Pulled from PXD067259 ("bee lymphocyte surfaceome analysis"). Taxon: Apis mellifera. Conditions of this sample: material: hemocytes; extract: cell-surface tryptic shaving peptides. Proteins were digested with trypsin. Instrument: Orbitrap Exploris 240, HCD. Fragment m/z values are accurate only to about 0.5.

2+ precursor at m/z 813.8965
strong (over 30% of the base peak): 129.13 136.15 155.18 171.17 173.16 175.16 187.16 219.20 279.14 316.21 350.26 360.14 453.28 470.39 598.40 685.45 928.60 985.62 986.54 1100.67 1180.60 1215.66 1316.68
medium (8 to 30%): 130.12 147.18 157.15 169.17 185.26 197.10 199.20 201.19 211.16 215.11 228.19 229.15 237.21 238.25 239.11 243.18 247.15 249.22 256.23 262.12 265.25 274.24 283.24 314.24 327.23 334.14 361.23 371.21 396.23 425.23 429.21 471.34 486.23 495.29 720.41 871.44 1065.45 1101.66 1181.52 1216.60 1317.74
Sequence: GVGPTDDGGWSQPVVR (confidence 99%)
Modifications: none | Formula: C70H107N21O24 | Calculated mass: 1625.7798 Da | Cleavages seen: 12 of 15 | Protein: Eukaryotic translation initiation factor 4 gamma isoform X1 (Eif4g, A0A7M7L987) | Precursor neutral mass: 1625.778 Da | Stretches of unproven order: G1-V2, G3-P4, P13-V14
Peak labels:
m/z 129.13: a2
m/z 157.15: b2
m/z 175.16: y1
m/z 256.23: y2-H2O
m/z 274.24: y2
m/z 283.24: a4
m/z 470.39: y4
m/z 471.34: y4 iso1
m/z 598.40: y5
m/z 685.45: y6
m/z 871.44: y7
m/z 928.60: y8
m/z 985.62: y9
m/z 986.54: y9 iso1
m/z 1100.67: y10
m/z 1101.66: y10 iso1
m/z 1215.66: y11
m/z 1216.60: y11 iso1
m/z 1316.68: y12
m/z 1317.74: y12 iso1